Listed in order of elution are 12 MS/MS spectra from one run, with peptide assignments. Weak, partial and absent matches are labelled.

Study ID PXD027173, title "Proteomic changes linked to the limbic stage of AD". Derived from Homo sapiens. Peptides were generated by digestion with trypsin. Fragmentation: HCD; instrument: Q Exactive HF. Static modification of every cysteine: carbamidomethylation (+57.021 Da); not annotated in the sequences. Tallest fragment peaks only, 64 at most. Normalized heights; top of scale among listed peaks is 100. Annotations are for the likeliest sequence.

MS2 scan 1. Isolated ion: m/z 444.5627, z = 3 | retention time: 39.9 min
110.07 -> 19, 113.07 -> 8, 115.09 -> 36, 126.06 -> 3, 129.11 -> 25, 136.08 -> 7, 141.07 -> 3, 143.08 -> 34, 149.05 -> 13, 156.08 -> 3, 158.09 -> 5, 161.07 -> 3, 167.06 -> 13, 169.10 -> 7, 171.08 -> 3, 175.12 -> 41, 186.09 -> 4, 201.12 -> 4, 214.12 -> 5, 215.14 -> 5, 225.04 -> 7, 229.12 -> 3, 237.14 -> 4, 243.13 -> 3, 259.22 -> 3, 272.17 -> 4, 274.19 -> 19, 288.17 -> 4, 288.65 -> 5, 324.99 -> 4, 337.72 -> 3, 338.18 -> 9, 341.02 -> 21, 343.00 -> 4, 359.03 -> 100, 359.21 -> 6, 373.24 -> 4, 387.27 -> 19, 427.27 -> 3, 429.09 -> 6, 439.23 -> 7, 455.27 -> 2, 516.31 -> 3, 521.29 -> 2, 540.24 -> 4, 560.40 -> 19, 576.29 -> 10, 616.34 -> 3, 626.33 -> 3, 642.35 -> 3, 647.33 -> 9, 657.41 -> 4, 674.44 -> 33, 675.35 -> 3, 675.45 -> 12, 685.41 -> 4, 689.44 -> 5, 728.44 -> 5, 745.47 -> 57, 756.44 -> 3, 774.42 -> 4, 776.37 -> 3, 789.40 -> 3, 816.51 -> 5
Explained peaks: 175.12 is y1, 338.18 is y2, 439.23 is y3, 576.29 is y4, 288.65 is y4 2+, 675.35 is y5, 774.42 is y6, 158.09 is y1-NH3, 540.24 is b5-H2O, 110.07 is imm. H, 136.08 is imm. Y
Ranking:
- QSNVEVVHTYR (confidence 0.99)
Mods: none; Error: +2.5 ppm; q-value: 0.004; Order taken from the database: Q1-E5

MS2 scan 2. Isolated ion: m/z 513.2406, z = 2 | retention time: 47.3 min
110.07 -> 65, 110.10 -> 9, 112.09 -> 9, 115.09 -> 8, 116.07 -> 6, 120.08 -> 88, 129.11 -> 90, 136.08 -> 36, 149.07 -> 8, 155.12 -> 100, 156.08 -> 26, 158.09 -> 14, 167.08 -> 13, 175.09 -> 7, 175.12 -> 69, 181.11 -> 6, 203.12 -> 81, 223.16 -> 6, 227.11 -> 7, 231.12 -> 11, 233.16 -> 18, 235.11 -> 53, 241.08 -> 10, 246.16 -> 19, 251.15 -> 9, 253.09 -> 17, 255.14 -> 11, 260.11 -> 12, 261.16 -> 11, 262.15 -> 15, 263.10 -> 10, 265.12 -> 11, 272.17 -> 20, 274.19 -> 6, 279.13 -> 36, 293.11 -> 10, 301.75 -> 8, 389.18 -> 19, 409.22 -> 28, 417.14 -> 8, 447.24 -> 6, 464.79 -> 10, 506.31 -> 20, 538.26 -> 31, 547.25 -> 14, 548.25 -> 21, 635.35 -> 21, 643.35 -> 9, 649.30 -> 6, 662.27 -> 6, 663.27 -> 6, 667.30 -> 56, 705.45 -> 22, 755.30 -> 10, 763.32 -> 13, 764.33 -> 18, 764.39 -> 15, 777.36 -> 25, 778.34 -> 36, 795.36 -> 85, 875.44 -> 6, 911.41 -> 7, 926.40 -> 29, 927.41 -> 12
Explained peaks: 175.12 is y1, 262.15 is y2, 409.22 is y3, 538.26 is y4, 667.30 is y5, 795.36 is y6, 926.40 is y7, 231.12 is b2, 764.33 is b6, 158.09 is y1-NH3, 649.30 is y5-H2O, 777.36 is y6-H2O, 778.34 is y6-NH3, 389.18 is y6-H2O 2+, 203.12 is a2, 235.11 is internal-FS, 260.11 is internal-MQ, 112.09 is imm. R-NH3, 120.08 is imm. F
Ranking:
- VMQEEFSR (confidence 0.99)
Mods: none; Error: +1.8 ppm; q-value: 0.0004; Order taken from the database: none

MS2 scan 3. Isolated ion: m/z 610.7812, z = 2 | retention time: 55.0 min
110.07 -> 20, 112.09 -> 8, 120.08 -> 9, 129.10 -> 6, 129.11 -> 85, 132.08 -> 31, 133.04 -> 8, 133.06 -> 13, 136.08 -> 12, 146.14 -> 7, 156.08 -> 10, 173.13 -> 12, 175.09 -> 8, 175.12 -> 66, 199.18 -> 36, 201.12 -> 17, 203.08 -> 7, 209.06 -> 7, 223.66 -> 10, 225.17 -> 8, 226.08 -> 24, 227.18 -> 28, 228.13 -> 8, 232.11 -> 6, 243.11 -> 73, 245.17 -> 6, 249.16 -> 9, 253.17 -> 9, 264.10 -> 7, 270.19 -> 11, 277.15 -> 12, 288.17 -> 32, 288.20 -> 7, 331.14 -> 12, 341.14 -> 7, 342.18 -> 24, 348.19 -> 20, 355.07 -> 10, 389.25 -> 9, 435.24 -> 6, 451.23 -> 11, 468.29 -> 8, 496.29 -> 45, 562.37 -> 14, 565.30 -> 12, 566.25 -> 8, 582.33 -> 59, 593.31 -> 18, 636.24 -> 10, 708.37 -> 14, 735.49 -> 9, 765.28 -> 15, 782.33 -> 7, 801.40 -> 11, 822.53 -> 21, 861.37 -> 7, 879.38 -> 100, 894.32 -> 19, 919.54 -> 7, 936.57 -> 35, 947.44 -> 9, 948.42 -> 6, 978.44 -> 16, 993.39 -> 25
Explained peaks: 175.12 is y1, 451.23 is y3, 566.25 is y4, 782.33 is y6, 879.38 is y7, 978.44 is y8, 243.11 is b2, 342.18 is b3, 861.37 is y7-H2O, 226.08 is b2-NH3, 112.09 is imm. R-NH3, 120.08 is imm. F
Ranking:
- NQVPSEDFER (confidence 0.99)
Mods: none; Error: +0.8 ppm; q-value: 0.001; Order taken from the database: N1-Q2, S5-E6, F8-E9

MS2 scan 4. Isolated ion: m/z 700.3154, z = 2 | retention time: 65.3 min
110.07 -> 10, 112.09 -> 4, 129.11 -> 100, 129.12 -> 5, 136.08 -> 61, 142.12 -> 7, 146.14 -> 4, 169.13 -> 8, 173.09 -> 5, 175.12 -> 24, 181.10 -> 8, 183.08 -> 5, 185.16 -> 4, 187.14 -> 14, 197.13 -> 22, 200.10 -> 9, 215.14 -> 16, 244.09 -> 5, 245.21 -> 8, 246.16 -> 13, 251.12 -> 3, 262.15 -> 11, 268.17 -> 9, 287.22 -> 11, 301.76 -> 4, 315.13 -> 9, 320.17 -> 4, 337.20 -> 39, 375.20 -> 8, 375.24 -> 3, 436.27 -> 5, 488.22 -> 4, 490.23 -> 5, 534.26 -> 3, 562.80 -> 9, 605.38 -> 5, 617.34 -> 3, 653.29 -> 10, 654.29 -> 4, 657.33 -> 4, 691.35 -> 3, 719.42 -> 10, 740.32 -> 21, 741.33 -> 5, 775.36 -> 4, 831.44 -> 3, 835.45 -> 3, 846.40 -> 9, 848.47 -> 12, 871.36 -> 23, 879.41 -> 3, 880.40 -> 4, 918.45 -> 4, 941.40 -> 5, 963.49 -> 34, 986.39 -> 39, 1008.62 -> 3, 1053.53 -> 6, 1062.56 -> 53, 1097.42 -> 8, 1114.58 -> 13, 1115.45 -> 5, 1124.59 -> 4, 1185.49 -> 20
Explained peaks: 175.12 is y1, 246.16 is y2, 375.20 is y3, 490.23 is y4, 653.29 is y5, 740.32 is y6, 871.36 is y7, 986.39 is y8, 1185.49 is y10, 215.14 is b2, 1097.42 is y9-NH3, 197.13 is b2-H2O, 268.17 is b3-H2O, 187.14 is a2, 315.13 is internal-AQD, 112.09 is imm. R-NH3, 136.08 is imm. Y
Ranking:
- LTAQDMSYDEAR (confidence 0.99)
Mods: none; Error: +5.5 ppm; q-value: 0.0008; Order taken from the database: L1-T2, A3-Q4

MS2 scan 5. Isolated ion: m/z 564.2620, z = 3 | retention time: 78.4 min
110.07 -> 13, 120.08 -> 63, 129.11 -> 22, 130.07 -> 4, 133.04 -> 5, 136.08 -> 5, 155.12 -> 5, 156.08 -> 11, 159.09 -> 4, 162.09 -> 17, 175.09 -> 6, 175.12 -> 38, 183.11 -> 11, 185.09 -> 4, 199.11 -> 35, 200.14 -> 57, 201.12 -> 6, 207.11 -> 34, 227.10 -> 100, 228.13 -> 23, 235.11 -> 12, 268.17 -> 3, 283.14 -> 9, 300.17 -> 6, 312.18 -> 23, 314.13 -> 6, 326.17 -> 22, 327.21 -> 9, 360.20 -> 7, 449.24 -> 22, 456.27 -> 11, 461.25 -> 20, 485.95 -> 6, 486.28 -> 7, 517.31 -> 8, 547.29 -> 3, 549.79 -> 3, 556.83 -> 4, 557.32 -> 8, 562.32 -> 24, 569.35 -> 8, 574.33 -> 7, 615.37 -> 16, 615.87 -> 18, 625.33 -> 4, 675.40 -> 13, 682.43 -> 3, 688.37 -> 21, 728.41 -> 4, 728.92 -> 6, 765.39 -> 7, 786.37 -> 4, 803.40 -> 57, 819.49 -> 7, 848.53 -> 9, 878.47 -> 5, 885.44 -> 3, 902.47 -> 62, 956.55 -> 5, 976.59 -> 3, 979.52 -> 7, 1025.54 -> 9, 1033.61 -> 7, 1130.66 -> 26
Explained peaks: 175.12 is y1, 765.39 is y7, 878.47 is y8, 979.52 is y9, 549.79 is y10-H2O 2+, 175.09 is a2, 110.07 is imm. H, 120.08 is imm. F, 133.04 is imm. C(cam)
Ranking:
- MADCPHTIGVEFGTR (confidence 0.45)

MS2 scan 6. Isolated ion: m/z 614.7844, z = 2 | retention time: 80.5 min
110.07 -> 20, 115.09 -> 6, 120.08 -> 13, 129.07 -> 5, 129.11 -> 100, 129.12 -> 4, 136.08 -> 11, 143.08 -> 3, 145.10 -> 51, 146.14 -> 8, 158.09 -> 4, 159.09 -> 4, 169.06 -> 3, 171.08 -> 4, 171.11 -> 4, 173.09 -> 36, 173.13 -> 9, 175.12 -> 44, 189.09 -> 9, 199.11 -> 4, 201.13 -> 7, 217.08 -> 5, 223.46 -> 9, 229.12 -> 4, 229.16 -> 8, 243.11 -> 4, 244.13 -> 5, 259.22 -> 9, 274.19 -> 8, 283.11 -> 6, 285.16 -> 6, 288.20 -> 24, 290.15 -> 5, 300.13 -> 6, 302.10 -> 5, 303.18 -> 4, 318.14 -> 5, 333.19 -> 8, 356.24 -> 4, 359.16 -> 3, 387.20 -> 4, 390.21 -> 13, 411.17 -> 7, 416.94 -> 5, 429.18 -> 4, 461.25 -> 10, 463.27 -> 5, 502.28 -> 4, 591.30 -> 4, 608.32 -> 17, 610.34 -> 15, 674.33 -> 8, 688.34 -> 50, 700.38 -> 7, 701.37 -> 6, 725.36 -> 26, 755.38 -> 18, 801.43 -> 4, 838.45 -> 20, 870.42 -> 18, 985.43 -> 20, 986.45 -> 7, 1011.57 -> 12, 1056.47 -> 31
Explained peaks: 175.12 is y1, 333.19 is y3, 461.25 is y4, 608.32 is y5, 755.38 is y6, 870.42 is y7, 985.43 is y8, 1056.47 is y9, 173.09 is b2, 244.13 is b3, 359.16 is b4, 158.09 is y1-NH3, 591.30 is y5-NH3, 145.10 is a2, 302.10 is internal-ADD, 120.08 is imm. F
Ranking:
- TAADDFFQGTR (confidence 0.99)
Mods: none; Error: +1.8 ppm; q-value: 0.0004; Order taken from the database: T1-A2, G9-T10

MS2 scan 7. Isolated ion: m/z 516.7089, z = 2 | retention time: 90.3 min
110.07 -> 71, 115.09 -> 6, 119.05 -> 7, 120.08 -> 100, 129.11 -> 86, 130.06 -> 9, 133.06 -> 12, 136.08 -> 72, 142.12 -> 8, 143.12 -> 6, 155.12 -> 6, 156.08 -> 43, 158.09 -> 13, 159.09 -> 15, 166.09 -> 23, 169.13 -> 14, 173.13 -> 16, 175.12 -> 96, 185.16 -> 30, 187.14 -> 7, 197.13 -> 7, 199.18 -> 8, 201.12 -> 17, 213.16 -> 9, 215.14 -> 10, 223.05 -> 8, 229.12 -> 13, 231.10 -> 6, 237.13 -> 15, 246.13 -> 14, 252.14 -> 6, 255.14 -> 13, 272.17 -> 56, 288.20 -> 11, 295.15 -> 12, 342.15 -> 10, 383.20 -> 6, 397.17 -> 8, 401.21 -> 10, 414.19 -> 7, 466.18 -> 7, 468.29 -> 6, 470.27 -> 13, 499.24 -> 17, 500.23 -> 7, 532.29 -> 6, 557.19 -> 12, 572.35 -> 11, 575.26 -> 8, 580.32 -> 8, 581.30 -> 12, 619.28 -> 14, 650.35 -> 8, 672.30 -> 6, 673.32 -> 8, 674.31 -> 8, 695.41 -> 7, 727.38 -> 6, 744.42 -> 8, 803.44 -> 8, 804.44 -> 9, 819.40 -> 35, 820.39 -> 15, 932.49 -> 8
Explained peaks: 166.09 is y1, 237.13 is b2, 397.17 is b3, 557.19 is b4, 110.07 is imm. H, 120.08 is imm. F, 136.08 is imm. Y
Ranking:
- VHCCFYF (confidence 0.45)

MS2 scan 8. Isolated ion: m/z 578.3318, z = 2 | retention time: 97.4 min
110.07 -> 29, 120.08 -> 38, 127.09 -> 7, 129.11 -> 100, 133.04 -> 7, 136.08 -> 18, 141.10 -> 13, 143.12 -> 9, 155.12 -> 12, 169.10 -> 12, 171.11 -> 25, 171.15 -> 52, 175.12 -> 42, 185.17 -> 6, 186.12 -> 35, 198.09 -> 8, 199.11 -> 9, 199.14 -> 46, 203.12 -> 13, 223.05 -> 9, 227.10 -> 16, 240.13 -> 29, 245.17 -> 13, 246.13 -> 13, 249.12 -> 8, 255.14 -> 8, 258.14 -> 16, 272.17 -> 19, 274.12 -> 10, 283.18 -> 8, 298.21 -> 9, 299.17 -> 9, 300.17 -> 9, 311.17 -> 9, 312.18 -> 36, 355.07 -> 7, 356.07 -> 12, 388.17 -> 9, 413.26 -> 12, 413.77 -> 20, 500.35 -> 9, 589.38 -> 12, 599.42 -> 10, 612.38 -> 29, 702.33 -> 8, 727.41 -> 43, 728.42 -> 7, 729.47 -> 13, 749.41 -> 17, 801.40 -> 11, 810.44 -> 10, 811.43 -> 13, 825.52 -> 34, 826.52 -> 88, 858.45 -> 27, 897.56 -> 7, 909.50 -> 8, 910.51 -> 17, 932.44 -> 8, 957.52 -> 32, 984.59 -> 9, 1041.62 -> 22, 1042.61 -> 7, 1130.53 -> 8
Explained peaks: 175.12 is y1, 272.17 is y2, 612.38 is y5, 727.41 is y6, 858.45 is y7, 957.52 is y8, 199.14 is b2, 298.21 is b3, 255.14 is y2-NH3, 171.15 is a2
Ranking:
- VVVMN[Deamidated]NILPR (confidence 0.98)
Mods: deamidation on N5; Error: +0.8 ppm; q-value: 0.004; Order taken from the database: N6-L8

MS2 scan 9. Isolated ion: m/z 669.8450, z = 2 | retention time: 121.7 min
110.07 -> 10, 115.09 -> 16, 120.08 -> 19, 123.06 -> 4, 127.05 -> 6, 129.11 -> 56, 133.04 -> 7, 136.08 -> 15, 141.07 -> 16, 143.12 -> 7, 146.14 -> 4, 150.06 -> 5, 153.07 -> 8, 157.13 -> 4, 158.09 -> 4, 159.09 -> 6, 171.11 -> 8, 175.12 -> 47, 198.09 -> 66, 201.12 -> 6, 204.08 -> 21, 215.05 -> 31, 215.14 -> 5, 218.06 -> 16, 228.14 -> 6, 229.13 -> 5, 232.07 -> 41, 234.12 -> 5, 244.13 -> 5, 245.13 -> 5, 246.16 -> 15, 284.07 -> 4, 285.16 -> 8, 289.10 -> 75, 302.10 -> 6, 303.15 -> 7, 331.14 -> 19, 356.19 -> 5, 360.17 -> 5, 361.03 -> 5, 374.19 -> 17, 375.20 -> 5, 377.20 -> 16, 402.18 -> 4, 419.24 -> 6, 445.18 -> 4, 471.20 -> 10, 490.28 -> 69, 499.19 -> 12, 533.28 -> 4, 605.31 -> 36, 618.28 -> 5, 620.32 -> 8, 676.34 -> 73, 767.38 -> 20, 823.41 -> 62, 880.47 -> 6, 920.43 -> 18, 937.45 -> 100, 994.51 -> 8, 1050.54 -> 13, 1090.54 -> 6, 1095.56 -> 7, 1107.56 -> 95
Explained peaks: 175.12 is y1, 419.24 is y3, 533.28 is y4, 620.32 is y5, 767.38 is y6, 880.47 is y7, 994.51 is y8, 1095.56 is y9, 244.13 is b3, 158.09 is y1-NH3, 127.05 is b2-H2O, 120.08 is imm. F
Ranking:
- SGVTNLFSNPFR (confidence 0.90)
Mods: none; Error: +2.0 ppm; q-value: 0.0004; Order taken from the database: S1-V3, P10-F11

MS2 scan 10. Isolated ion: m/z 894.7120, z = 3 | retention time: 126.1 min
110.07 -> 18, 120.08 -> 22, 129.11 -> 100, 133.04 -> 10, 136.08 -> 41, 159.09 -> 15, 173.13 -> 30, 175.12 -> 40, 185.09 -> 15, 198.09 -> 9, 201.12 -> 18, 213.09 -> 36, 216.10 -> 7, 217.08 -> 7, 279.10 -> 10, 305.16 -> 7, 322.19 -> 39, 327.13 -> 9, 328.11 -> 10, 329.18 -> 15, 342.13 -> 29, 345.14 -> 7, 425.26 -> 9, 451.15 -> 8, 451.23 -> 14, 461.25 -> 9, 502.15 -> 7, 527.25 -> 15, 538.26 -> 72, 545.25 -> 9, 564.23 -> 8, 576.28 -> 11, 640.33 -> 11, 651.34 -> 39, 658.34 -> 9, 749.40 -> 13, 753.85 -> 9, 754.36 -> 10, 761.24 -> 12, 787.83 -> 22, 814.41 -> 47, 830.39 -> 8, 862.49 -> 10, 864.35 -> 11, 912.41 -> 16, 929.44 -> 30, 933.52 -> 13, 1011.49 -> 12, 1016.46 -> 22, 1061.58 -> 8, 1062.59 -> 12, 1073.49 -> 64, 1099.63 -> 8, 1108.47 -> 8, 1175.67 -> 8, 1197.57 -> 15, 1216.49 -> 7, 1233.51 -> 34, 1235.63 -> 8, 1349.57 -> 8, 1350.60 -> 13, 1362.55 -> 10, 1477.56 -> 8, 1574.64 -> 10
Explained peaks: 175.12 is y1, 322.19 is y2, 451.23 is y3, 538.26 is y4, 651.34 is y5, 814.41 is y6, 929.44 is y7, 1016.46 is y8, 1073.49 is y9, 1233.51 is y10, 1362.55 is y11, 1574.64 is y13, 787.83 is y13 2+, 201.12 is b2, 329.18 is b3, 545.25 is b5, 658.34 is b6, 830.39 is b8, 1108.47 is b10, 305.16 is y2-NH3, 912.41 is y7-NH3, 1216.49 is y10-NH3, 527.25 is b5-H2O, 640.33 is b6-H2O, 173.13 is a2, 185.09 is internal-DP-CO, 198.09 is internal-QS-H2O, 213.09 is internal-DP, 216.10 is internal-QS, 217.08 is internal-SE, 279.10 is internal-DY, 327.13 is internal-QSE-H2O, 328.11 is internal-DPD, 342.13 is internal-PDE, 345.14 is internal-QSE, 451.15 is internal-GDYD, 120.08 is imm. F, 133.04 is imm. C(cam), 136.08 is imm. Y
Ranking:
- TVQSELGDYDPDECGSDYISEFR (confidence 0.99)
Mods: only the fixed ones; Error: +2.5 ppm; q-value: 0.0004; Order taken from the database: T1-V2, S4-E5, G7-D8, Y9-D10, P11-D12

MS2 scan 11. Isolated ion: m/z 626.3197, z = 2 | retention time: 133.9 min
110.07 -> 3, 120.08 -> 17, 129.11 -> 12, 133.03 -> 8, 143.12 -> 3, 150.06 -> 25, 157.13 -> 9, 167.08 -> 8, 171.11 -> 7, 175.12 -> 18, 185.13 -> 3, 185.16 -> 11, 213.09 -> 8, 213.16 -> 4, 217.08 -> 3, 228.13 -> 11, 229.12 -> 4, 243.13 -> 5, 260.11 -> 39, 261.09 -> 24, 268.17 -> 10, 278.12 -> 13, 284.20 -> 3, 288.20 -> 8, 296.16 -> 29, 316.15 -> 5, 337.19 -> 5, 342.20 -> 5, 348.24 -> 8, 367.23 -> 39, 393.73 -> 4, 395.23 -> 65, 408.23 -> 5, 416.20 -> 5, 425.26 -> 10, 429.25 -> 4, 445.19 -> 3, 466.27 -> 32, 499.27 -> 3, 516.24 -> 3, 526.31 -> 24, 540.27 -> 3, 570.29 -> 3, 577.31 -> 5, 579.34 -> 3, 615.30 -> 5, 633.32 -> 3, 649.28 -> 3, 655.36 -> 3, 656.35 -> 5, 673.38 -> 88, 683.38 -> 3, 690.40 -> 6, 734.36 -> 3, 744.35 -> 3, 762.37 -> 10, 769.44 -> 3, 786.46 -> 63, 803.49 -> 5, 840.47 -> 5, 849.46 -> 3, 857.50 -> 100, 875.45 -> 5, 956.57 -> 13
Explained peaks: 150.06 is y1, 278.12 is y2, 171.11 is b2, 633.32 is b6, 762.37 is b7, 875.45 is b8, 260.11 is y2-H2O, 261.09 is y2-NH3, 516.24 is b5-H2O, 744.35 is b7-H2O, 143.12 is a2, 120.08 is imm. F
Ranking:
- LGFSEVELVQM (confidence 0.90)
Mods: none; Error: +2.5 ppm; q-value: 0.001; Order taken from the database: L1-G2, F3-V6

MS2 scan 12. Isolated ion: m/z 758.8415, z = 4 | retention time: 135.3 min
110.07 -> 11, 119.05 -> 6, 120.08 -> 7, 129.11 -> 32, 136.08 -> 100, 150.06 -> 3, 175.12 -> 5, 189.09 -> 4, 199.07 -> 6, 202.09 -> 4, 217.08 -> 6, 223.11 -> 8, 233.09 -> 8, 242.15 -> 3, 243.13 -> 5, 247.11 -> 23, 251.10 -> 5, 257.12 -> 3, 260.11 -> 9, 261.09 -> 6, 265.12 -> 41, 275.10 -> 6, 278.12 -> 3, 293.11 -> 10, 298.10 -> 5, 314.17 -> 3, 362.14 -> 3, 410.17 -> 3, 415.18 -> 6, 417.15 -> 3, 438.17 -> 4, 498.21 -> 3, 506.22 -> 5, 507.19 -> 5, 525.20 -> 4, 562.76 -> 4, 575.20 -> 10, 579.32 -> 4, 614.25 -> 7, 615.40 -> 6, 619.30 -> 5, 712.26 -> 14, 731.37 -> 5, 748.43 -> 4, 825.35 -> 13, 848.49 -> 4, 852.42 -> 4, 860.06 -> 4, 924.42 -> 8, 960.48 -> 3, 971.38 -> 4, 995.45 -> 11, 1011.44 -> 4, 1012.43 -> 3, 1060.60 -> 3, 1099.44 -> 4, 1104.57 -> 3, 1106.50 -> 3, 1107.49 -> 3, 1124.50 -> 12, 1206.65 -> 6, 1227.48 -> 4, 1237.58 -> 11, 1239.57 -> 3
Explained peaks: 150.06 is y1, 278.12 is y2, 415.18 is y3, 575.20 is y4, 712.26 is y5, 825.35 is y6, 924.42 is y7, 995.45 is y8, 1124.50 is y9, 562.76 is y9 2+, 1237.58 is y10, 619.30 is y10 2+, 293.11 is b2, 260.11 is y2-H2O, 261.09 is y2-NH3, 1106.50 is y9-H2O, 275.10 is b2-H2O, 438.17 is b3-H2O, 525.20 is b4-H2O, 265.12 is a2, 189.09 is internal-SE-CO, 199.07 is internal-SE-H2O, 217.08 is internal-SE, 223.11 is internal-YS-CO, 233.09 is internal-YS-H2O, 242.15 is internal-IQ, 251.10 is internal-YS, 257.12 is internal-QQ, 298.10 is internal-HC, 314.17 is internal-LEA, 498.21 is internal-SHCI, 110.07 is imm. H, 136.08 is imm. Y, 1107.49 is y9-H2O isotope
Ranking:
- EYYSEADASHCIQQILEAVLHCHQM (confidence 0.90)
Mods: only the fixed ones; Error: +3.5 ppm; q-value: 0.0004; Order taken from the database: E1-Y2, Y3-I15